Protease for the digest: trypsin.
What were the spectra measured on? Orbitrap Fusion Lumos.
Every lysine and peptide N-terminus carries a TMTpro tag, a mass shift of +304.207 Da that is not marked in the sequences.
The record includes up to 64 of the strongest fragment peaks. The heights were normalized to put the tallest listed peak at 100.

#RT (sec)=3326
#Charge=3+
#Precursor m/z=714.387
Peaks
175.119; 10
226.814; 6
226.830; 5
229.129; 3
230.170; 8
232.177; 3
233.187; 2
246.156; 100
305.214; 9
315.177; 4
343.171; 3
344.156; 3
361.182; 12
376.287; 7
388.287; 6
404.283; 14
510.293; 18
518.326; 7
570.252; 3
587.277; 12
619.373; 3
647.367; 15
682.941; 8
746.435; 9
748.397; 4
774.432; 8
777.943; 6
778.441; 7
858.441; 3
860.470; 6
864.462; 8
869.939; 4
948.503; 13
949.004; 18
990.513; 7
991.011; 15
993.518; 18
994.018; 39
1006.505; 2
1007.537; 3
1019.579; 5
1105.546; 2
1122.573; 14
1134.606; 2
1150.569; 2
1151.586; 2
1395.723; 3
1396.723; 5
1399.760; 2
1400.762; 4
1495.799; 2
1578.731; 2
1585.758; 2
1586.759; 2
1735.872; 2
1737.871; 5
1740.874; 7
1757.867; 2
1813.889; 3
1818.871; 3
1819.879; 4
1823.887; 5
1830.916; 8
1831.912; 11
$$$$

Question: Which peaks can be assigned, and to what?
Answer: y1 at 175.119; y2-17 at 229.129; y2 at 246.156; tag ion at 305.214; y3-18 at 343.171; y3-17 at 344.156; y3 at 361.182; a1 at 376.287; b1 at 404.283; y6(2+) at 510.293; b2 at 518.326; y5-17 at 570.252; y5 at 587.277; a3 at 619.373; b3 at 647.367; b4 at 746.435; DKPE internal at 774.432; b8(2+) at 777.943; b8(2+)+i at 778.441; b5 at 860.470; b11(2+) at 948.503; b11(2+)+i at 949.004; b6-17 at 990.513; b6 at 1007.537; y6 at 1019.579; b7-17 at 1105.546; b7 at 1122.573; y7 at 1134.606; y9 at 1395.723; y9+i at 1396.723; y12 at 1737.871

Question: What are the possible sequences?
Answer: VNEVNFDKPEN[Deamidated]AR [very high]